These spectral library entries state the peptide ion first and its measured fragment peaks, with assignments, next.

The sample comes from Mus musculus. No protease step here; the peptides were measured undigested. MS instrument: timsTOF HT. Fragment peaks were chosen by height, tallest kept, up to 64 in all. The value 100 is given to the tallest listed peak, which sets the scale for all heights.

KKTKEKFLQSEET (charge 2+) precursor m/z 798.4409
(738.906 100) b(12)++
(770.184 66)
(784.945 62)
(665.388 59) b(11)-H2O++
(674.873 52)
(674.886 52)
(699.287 49)
(789.908 47) parent-NH3++
(566.346 44) b(9)++
(260.194 42)
(615.392 40) b(5)
(440.227 39)
(557.838 39) b(9)-NH3++
(447.181 37)
(667.382 37)
(465.180 36) y(4)
(739.397 34)
(739.930 34)
(674.850 33)
(767.942 33)
(865.137 33)
(1693.740 30)
(544.337 30)
(609.877 30)
(789.423 30) parent-H2O++
(893.318 30)
(447.173 29) y(4)-H2O
(790.437 29)
(791.371 29)
(346.123 28) int. SEE
(610.361 28)
(706.327 28) y(6)
(789.941 28)
(1005.640 27)
(1489.594 27)
(780.421 26)
(512.187 26)
(520.296 26)
(670.842 26)
(853.392 26) y(7)
(1004.642 26)
(249.104 25) y(2)
(789.437 25)
(749.885 24)
(181.307 24)
(656.872 24)
(800.109 24)
(976.411 24)
(986.604 24) b(8)-NH3
(789.454 23)
(1118.395 23)
(729.910 22) b(12)-H2O++
(1131.687 22) b(9)
(566.854 22)
(674.397 21) b(11)++
(674.858 21)
(800.688 20)
(147.039 19)
(173.063 19)
(890.541 18) b(7)
(1299.862 18)
(714.656 17)
(796.056 17)
(559.276 16)
Certainty: very high

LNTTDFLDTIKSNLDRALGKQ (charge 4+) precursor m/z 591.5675
(645.682 100)
(968.520 93)
(572.314 89)
(968.025 65)
(551.301 64) y(10)++
(910.005 63) y(16)++
(836.484 41)
(722.422 41) y(13)++
(1018.041 36) y(18)++
(779.929 35) y(14)++
(745.057 34)
(558.326 34)
(357.632 33)
(607.336 33)
(712.723 31) y(19)+++
(587.581 30)
(648.781 30)
(837.470 30) y(15)++ 2nd isotope
(894.988 29)
(967.510 29) y(17)++
(579.060 28)
(509.777 28)
(836.970 26) y(15)++ isotope
(598.227 26)
(615.373 25)
(779.941 25)
(679.360 24)
(744.736 24)
(448.261 23) y(12)+++
(520.564 23)
(688.733 23)
(615.349 23) y(11)++
(645.353 23) y(17)+++
(445.277 22) y(4)
(589.297 21)
(761.090 21)
(256.044 20)
(448.276 20)
(671.898 20) y(12)++
(780.419 20)
(1009.532 20) y(18)-NH3++
(667.040 20)
(836.469 20) y(15)++
(771.426 20) y(14)-NH3++
(299.134 20)
(664.405 20)
(459.113 19)
(575.562 19)
(443.256 19) int. IKSN
(640.006 19)
(688.109 19)
(514.950 19)
(818.455 19)
(322.556 18)
(751.388 18)
(403.072 18)
(431.218 18)
(508.278 18)
(892.492 18)
(532.778 18)
(476.622 17)
(827.966 17) y(15)-NH3++
(336.721 17)
(778.856 17)
Certainty: very high